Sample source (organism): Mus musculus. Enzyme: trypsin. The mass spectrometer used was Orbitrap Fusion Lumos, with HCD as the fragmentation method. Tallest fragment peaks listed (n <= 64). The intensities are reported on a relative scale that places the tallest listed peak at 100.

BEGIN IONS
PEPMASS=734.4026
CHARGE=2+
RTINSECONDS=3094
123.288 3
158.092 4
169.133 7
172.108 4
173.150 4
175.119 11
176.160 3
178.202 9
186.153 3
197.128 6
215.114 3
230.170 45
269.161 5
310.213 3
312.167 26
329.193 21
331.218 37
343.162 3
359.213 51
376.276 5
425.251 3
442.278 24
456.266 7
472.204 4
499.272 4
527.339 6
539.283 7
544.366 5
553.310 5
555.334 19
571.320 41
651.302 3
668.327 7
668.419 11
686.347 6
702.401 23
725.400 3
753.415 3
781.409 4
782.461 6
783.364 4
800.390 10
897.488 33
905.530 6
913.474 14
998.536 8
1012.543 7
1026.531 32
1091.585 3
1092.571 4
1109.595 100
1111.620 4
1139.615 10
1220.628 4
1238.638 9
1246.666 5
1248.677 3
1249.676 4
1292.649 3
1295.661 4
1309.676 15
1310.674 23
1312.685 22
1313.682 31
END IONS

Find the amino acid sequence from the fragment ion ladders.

Precursor at m/z 734.4026 and 2+, hence neutral mass 1466.791 Da.

Start at 19.018 (water plus a proton) and follow the y series from the C-terminus:
y1 175.119: +156.101 = R
y3 329.193: +154.074 = perhaps G + P (order unknown)
y4 442.278: +113.085 = L/I
y5 571.320: +129.042 = E
y6 686.347: +115.027 = D
y7 800.390: +114.043 = N
y8 913.474: +113.084 = L/I
y9 1012.543: +99.069 = V
y10 1109.595: +97.052 = P
Interval from the last y ion to the full peptide (MH+): 358.20 = E with the terminal +229.16

b series (read from the N-terminus; start 1.007, a proton):
b1 359.213: +358.206 = E with the terminal +229.16
b2 456.266: +97.053 = P
b3 555.334: +99.068 = V
b4 668.419: +113.085 = L/I
b5 782.461: +114.042 = N
b6 897.488: +115.027 = D
b7 1026.531: +129.043 = E
b8 1139.615: +113.084 = L/I
Gap between the last b ion and the whole peptide (MH+, less water): 310.17 = an open gap

The steps fix [+229.1629]-EPVLNDEL<gap 154.074>R, where a mass stands for residues that they leave open. L = Leu or Ile.

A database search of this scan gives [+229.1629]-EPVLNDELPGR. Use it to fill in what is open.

154.074 = PG (calculated 154.074)
The whole peptide comes to 1466.793 Da, against 1466.791 measured.

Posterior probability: 0.99
Labelled peaks: y1-NH3 158.092 | internal PV-CO 169.133 | y1 175.119 | internal PV 197.128 | y2-NH3 215.114 | cleaved tag 230.170 | internal PVL 310.213 | y3-NH3 312.167 | y3 329.193 | a1 331.218 | internal LND 343.162 | b1 359.213 | y4-NH3 425.251 | y4 442.278 | b2 456.266 | internal LNDE 472.204 | a3 527.339 | internal PVLND 539.283 | y5-H2O 553.310 | b3 555.334 | y5 571.320 | internal PVLNDE 668.327 | b4 668.419 | y6 686.347 | precursor-H2O²⁺ 725.400 | b5 782.461 | y7-NH3 783.364 | y7 800.390 | b6 897.488 | y8 913.474 | a7 998.536 | y9 1012.543 | b7 1026.531 | y10-H2O 1091.585 | y10-NH3 1092.571 | y10 1109.595 | a8 1111.620 | b8 1139.615